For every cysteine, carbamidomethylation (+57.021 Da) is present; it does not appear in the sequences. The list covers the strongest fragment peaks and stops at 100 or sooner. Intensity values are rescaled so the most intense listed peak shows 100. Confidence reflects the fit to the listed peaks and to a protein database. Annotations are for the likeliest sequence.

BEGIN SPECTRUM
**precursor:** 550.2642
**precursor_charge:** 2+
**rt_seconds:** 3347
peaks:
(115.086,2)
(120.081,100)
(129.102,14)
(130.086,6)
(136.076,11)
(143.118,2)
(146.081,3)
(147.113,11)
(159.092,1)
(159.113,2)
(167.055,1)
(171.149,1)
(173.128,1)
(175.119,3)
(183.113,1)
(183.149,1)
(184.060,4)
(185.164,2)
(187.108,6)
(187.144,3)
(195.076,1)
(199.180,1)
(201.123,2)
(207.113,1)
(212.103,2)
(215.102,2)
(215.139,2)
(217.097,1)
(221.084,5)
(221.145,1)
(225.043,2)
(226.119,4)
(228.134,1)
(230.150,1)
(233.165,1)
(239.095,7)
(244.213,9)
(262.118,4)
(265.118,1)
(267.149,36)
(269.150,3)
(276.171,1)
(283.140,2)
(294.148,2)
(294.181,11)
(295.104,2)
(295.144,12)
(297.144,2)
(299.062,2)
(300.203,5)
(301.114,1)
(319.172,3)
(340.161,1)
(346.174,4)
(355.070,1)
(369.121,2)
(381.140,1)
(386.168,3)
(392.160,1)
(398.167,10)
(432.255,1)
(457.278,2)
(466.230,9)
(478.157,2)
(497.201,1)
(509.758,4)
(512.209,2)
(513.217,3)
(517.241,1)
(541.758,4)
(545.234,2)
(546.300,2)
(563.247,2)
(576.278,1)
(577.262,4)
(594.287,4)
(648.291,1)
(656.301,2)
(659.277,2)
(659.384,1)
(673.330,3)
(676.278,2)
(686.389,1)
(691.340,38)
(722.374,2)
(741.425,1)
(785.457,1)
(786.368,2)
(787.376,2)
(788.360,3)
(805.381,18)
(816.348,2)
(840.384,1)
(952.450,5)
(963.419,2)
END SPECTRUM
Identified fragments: [(120.081, "imm F"), (129.102, "y1-H2O+"), (130.086, "y1-NH3+"), (147.113, "y1+"), (212.103, "internal-NP"), (226.119, "internal-PQ"), (262.118, "internal-FN"), (267.149, "a2+"), (276.171, "y2-H2O+"), (283.140, "internal-PQG"), (294.181, "y2+"), (295.144, "b2+"), (301.114, "internal-QGD"), (340.161, "internal-NPQ"), (346.174, "y6++"), (392.160, "b3-NH3+"), (398.167, "internal-PQGD"), (466.230, "y4+"), (545.234, "internal-PQGDF"), (576.278, "y5-H2O+"), (577.262, "y5-NH3+"), (594.287, "y5+"), (673.330, "y6-H2O+"), (691.340, "y6+"), (787.376, "y7-H2O+"), (788.360, "y7-NH3+"), (805.381, "y7+"), (952.450, "y8+")]
First choice: FFNPQGDFK 0.99
Elemental formula: C53H70N12O14; Precursor error: +0.4 ppm; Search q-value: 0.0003; Organism: Entamoeba histolytica

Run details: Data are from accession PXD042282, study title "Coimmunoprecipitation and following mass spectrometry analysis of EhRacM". Sampled organism(s): Entamoeba histolytica HM-1:IMSS. Proteolysis: trypsin. Analysis was carried out on Orbitrap Fusion Lumos.